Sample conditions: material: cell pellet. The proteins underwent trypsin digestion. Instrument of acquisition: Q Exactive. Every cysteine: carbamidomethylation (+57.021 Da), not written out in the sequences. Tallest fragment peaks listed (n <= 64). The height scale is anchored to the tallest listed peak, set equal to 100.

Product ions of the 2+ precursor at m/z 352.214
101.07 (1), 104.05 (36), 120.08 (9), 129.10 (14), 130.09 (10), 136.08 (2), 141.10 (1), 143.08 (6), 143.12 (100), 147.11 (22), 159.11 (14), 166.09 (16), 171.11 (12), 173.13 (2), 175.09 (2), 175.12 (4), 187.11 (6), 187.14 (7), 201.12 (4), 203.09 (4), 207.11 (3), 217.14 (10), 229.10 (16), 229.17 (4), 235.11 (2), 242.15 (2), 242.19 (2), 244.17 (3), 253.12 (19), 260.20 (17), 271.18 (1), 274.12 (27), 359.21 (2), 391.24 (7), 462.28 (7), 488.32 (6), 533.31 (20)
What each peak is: 104.05 -> imm M | 129.10 -> y1-H2O | 130.09 -> y1-NH3 | 143.08 -> int AA | 143.12 -> a2 | 147.11 -> y1 | 171.11 -> b2 | 175.09 -> int AM-CO | 203.09 -> int AM | 242.15 -> b3 | 242.19 -> y2-H2O | 260.20 -> y2 | 274.12 -> int AAM | 391.24 -> y3 | 462.28 -> y4 | 533.31 -> y5
Candidates, best first:
1) GIAAMIK, probability 99%
PTMs: none; Chemical formula: C31H58N8O8S; Calculated monoisotopic mass: 702.4098 Da; Explained intensity: 68%; Cleavages seen: 5 of 6; Observed mass: 702.413 Da; Residues whose order the peaks leave open: G1-I2